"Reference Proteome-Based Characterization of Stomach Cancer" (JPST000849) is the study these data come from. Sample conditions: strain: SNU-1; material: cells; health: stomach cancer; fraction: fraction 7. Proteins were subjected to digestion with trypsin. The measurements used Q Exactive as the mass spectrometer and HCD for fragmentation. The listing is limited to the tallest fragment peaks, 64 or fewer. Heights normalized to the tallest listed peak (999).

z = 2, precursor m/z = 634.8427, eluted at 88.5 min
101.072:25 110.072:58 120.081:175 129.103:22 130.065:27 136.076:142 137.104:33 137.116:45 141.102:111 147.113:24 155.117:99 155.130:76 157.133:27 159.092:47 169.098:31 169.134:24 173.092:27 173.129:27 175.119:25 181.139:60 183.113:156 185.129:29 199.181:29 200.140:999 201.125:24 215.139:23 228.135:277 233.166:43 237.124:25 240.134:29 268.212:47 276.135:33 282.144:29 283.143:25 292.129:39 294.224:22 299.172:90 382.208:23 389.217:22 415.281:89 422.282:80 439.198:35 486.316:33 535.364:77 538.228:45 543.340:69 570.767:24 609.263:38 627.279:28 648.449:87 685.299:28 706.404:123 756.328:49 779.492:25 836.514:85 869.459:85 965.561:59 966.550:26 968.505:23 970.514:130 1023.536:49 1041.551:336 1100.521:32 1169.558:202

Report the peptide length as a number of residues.
The peptide is 11 residues long.

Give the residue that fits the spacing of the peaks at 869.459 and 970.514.
The gap comes to 101.055. The residue that fits is threonine (T), residue mass 101.048.

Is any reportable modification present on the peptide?
Yes. Present: a heavy SILAC label on K11.

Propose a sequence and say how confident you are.
NIATYYGAFIK(+8.01)
Confidence in the match: confident

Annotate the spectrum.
{"y1+ +K(+8.01)": 155.130, "y2+ +I": 268.212, "y3+ +F": 415.281, "y4+ +A": 486.316, "y5+ +G": 543.340, "y6+ +Y": 706.404, "y7+ +Y": 869.459, "y8+ +T": 970.514, "y9+ +A": 1041.551, "b2+ +NI": 228.135, "b3+ +A": 299.172, "y1-H2O+": 137.116, "y9-H2O+": 1023.536, "b3-NH3+": 282.144, "b4-H2O+": 382.208, "a2+": 200.140, "internal IA-CO": 157.133, "internal AT": 173.092, "internal IA": 185.129, "internal GAF": 276.135, "internal YGA": 292.129, "internal GAFI": 389.217, "internal YGAF": 439.198, "imm F": 120.081, "imm Y": 136.076}

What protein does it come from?
TRAF2 and NCK-interacting protein kinase (TNIK, Q9UKE5), residues 81 to 91 (shared; other genes: 2).